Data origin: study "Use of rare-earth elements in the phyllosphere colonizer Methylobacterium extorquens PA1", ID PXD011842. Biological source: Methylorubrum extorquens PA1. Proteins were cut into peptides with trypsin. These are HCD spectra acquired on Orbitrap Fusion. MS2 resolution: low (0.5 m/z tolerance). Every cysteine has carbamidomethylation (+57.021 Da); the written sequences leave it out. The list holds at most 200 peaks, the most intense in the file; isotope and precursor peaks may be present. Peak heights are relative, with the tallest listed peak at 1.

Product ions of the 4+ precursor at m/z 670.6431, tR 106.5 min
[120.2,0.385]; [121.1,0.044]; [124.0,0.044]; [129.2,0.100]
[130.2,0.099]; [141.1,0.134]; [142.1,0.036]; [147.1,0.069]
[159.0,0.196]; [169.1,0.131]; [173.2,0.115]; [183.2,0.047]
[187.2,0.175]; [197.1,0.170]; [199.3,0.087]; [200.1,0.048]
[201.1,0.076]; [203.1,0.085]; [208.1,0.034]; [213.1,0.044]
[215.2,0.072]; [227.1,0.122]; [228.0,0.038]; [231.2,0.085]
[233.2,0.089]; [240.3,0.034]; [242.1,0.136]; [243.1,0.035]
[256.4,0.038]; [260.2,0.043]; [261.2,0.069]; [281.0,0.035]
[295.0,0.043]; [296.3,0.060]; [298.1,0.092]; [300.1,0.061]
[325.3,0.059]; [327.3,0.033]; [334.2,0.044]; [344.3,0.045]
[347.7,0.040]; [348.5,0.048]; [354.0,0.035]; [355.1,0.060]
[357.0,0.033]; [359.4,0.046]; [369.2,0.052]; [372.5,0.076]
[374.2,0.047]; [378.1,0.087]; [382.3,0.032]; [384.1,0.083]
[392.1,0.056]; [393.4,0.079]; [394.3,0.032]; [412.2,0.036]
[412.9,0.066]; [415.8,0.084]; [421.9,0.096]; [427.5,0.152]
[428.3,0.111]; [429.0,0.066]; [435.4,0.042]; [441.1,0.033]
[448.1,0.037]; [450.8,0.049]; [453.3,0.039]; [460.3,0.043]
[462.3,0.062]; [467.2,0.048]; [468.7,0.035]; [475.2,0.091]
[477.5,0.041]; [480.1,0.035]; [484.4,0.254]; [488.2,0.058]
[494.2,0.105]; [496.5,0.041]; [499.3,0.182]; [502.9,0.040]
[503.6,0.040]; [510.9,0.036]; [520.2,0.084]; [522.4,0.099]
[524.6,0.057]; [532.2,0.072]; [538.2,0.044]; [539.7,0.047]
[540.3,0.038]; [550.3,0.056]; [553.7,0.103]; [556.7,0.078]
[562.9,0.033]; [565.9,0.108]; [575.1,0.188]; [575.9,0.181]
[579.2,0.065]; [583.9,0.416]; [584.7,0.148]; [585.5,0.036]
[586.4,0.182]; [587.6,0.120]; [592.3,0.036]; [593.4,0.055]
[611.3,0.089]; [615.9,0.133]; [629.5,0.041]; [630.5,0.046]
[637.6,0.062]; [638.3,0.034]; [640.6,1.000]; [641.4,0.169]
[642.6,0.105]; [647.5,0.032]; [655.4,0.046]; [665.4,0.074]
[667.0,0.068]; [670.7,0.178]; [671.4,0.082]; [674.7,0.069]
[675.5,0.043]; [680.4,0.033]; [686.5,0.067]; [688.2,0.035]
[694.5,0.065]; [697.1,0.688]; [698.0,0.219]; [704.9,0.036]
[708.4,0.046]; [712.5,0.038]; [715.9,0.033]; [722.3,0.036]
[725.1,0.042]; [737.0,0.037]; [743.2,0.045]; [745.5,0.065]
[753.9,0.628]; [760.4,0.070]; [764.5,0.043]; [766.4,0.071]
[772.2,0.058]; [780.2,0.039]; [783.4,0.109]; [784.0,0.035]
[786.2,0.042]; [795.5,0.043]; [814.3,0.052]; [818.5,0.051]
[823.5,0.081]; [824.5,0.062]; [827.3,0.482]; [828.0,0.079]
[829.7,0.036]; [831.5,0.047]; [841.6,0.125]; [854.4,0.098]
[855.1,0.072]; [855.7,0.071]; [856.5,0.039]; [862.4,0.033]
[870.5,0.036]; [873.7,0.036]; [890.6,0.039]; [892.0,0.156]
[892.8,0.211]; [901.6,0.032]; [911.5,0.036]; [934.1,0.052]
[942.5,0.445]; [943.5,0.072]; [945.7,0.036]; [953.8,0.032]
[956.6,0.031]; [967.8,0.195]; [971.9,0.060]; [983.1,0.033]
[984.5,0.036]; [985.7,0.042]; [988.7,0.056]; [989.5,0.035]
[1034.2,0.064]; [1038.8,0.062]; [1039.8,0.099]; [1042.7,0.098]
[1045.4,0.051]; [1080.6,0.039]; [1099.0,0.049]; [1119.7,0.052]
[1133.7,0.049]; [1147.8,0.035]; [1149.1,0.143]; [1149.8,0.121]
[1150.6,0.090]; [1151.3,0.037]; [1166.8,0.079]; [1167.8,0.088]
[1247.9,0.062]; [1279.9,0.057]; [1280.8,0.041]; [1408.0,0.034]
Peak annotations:
173.2: y3++ +VVK
499.3: y5 +PG
655.4: y6 +R
783.4: y7 +Q
854.4: y8 +A
967.8: y9 +L
1038.8: y10 +A
1166.8: y11 +Q
583.9: y11++
1279.9: y12 +L
640.6: y12++
697.1: y13++ +I
753.9: y14++ +L
827.3: y15++ +F
892.0: y16++ +E
942.5: y17++ +T
187.2: b2 +GE
484.4: b5 +PVT
129.2: y1-H2O
169.1: b2-H2O
159.0: a2
120.2: F immonium
1280.8: y12 13C
Interpretation: GEPVTLTVTEFLILQALAQRPGVVK
Assignment confidence: 99%
Elemental formula: C123H207N31O35
Mass error: +2.3 ppm
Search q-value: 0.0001
Protein: Transcriptional regulatory protein ChvI (chvI, A0A1S1P5R7)
Residues: 158-182
Stretches of unproven order: G1-E2, P3-T5, L6-V8, P21-G22, V23-K25